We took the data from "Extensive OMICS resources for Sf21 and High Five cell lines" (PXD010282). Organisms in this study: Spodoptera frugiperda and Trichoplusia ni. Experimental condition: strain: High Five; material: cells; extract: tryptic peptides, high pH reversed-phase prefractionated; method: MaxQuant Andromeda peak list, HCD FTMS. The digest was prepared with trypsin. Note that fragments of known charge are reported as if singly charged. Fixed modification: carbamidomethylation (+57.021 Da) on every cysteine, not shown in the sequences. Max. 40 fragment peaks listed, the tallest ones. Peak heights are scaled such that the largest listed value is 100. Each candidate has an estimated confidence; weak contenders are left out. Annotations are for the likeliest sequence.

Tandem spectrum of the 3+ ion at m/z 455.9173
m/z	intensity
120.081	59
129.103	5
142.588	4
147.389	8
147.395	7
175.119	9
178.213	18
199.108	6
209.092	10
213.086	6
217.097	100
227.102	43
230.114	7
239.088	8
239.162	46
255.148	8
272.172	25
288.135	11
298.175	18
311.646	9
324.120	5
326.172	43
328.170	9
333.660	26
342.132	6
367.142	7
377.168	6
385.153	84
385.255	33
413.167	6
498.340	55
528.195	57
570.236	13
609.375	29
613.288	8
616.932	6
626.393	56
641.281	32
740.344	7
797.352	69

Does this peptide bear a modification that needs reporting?
Nope.

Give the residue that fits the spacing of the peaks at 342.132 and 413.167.
A gap of 71.035 fits alanine (A), residue mass 71.037.

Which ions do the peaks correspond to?
175.119	y1 +R
272.172	y2 +P
385.255	y3 +L
498.340	y4 +L
626.393	y5 +Q
213.086	b2 +DP
342.132	b3 +E
413.167	b4 +A
528.195	b5 +D
641.281	b6 +I
740.344	b7 +V
255.148	y2-NH3
609.375	y5-NH3
324.120	b3-H2O

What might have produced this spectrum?
DPEADIVQLLPR
Match confidence: 0.99
Lower-ranked matches: -

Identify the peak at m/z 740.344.
You are looking at b7 at m/z 740.344, which corresponds to the first 7 residues (DPEADIV), charge 1+.

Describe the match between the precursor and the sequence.
theoretical_mz=455.9173; error=+0.1 ppm.

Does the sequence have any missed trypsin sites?
No.